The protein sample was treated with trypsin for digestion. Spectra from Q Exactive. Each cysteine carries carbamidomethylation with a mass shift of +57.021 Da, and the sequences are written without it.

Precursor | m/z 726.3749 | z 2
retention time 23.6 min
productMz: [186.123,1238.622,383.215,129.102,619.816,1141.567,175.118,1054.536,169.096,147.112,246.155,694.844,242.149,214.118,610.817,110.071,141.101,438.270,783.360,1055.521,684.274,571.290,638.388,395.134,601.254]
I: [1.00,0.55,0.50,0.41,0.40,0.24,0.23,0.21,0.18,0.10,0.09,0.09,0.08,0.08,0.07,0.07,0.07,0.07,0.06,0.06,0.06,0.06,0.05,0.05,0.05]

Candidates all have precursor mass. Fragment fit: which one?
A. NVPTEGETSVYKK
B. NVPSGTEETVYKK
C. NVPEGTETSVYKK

Final answer: B, NVPSGTEETVYKK.

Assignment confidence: 99%
Matched peaks:
y1-18	129.102
y1	147.112
a2	186.123
b2	214.118
y3	438.270
y10^2	571.290
y11^2	619.816
y5	638.388
y9	1054.536
y10	1141.567
y11	1238.622